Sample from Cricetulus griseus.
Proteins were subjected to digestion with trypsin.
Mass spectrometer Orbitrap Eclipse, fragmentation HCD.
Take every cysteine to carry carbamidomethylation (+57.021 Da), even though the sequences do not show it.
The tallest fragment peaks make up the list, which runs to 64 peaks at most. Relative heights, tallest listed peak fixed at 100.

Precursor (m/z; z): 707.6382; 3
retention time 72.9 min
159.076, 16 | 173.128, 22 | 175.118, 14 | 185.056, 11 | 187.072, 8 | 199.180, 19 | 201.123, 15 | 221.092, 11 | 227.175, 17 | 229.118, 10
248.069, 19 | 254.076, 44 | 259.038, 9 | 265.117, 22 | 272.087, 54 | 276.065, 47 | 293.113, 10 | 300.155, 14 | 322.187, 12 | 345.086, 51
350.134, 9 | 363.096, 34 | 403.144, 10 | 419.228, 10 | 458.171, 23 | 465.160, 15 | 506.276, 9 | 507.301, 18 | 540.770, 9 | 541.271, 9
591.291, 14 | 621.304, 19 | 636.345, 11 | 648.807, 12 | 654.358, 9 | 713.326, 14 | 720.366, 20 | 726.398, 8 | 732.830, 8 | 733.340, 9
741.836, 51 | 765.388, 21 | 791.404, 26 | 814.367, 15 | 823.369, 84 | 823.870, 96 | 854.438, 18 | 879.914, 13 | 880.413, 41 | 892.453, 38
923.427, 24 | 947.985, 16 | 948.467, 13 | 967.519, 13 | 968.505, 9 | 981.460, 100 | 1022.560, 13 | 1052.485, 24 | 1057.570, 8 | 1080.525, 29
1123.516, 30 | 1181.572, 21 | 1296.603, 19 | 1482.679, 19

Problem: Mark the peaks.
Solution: y1 175.118; y2 322.187; y4 507.301; y5 636.345; y6 765.388; y7 880.413; y8 981.460; y9 1080.525; y9++ 540.770; y10 1181.572; y10++ 591.291; y11 1296.603; y11++ 648.807; y12++ 713.326; y13 1482.679; y13++ 741.836; y14++ 823.369; y15++ 879.914; y16++ 923.427; b2 276.065; b3 363.096; y13-H2O++ 732.830; y14-H2O++ 814.367; b3-H2O 345.086; b4-H2O 458.171; a2 248.069; GE-CO internal 159.076; SI-CO internal 173.128; GE internal 187.072; SI internal 201.123; YG internal 221.092; YGE internal 350.134; GEDT internal 403.144; YGED internal 465.160; y9++ M+1 541.271; y14++ M+1 823.870

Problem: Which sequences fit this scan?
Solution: DCSIYGEDTVTDEEGKFR
Certainty: 0.99
Alternative assignments: n/a
Further peaks fit a co-eluting peptide: EYACTAVDMISR [z=2] - b2 293.113; y4 506.276; y5 621.304; y6 720.366; y7 791.404; y8 892.453; y9 1052.485; y10 1123.516